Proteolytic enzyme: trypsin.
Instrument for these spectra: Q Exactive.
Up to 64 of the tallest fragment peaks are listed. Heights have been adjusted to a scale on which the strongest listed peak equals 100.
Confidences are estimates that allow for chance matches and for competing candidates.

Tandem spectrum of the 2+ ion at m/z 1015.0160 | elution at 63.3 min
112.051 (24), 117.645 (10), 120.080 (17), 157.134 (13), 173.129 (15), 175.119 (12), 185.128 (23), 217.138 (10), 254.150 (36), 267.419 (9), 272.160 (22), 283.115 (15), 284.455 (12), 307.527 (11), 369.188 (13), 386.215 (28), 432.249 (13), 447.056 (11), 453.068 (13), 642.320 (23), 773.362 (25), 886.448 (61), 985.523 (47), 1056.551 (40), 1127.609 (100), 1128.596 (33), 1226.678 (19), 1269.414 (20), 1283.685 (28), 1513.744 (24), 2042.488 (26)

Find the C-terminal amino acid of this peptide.
Residue: arginine (R).

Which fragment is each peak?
[(175.119, "y1"), (386.215, "y3"), (773.362, "y6"), (886.448, "y7"), (985.523, "y8"), (1056.551, "y9"), (1127.609, "y10"), (1226.678, "y11"), (1283.685, "y12"), (1513.744, "y14"), (185.128, "b2"), (272.160, "b3"), (369.188, "y3-NH3"), (254.150, "b3-H2O"), (157.134, "a2")]

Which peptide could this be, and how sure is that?
* IASLMDDGVAAVIMQQPNR	0.99

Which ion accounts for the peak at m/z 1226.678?
m/z 1226.678 is identified as y11, representing the last 11 residues (VAAVIMQQPNR), charge 1+.

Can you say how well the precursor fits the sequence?
The calculated value is m/z 1015.0139, and the resulting error is +2.1 ppm.